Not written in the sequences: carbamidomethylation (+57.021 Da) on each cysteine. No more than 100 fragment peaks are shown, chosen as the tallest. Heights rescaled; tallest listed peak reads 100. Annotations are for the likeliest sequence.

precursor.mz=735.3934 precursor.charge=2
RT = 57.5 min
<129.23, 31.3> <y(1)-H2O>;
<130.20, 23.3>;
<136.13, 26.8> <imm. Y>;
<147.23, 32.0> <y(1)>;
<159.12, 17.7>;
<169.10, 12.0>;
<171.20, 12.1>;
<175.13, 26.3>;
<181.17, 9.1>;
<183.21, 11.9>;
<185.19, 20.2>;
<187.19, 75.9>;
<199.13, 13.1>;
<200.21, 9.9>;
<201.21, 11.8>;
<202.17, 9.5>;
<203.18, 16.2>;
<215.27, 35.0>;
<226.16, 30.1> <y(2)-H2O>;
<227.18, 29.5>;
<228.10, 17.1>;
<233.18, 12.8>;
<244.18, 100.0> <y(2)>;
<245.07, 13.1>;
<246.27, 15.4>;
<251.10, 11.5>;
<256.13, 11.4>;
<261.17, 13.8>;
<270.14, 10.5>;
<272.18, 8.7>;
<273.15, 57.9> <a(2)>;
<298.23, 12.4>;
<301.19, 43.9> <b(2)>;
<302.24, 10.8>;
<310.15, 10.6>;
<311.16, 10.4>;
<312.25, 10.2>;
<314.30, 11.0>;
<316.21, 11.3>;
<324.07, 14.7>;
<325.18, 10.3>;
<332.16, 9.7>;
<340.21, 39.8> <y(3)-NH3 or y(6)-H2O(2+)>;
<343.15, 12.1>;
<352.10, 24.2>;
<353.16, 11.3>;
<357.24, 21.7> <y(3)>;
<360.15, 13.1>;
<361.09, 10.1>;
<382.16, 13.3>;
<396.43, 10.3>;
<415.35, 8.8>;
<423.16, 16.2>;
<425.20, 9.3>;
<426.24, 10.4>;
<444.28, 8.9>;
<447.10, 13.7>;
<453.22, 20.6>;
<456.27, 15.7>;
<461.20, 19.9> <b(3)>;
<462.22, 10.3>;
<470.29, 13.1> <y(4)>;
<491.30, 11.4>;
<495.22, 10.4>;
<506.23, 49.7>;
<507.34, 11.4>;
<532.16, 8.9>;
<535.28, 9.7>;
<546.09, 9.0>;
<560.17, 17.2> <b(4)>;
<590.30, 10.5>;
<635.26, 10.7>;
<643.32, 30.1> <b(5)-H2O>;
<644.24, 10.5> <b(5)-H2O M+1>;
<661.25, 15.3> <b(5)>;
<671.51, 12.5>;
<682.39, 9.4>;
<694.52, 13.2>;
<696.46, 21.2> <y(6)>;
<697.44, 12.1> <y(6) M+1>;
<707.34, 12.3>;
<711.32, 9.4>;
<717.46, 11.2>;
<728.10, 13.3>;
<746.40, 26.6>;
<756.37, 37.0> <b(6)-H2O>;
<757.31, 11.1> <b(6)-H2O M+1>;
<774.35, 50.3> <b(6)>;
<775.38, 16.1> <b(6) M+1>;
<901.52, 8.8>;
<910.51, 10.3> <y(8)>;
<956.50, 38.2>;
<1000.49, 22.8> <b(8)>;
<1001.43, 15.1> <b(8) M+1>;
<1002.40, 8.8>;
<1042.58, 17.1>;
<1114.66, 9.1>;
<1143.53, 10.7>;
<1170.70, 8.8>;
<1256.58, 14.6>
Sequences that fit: {"HYCVTIPEILPK": 0.99}
Formula: C68H108N16O18S
Theoretical neutral mass: 1468.7748 Da
Matched intensity: 38%
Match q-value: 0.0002
Protein: Phosphatidylinositol 4,5-bisphosphate 3-kinase catalytic subunit alpha isoform (PIK3CA, P42336)
Position in protein: 556-567
Measured neutral mass: 1468.772 Da

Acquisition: The sample under study is from Homo sapiens. Sample details: run type: fraction series; strain: HCCLM3; material: cultured cells; health: hepatocellular carcinoma; medium: DMEM with 10% fetal bovine serum; extract: whole-cell lysate tryptic peptides, high-pH reversed-phase fractionated; fraction: 6. Digestion was done with trypsin. The fragmentation method was HCD, and the measurements were made on Q Exactive HF. Fragment m/z values are accurate only to about 0.5.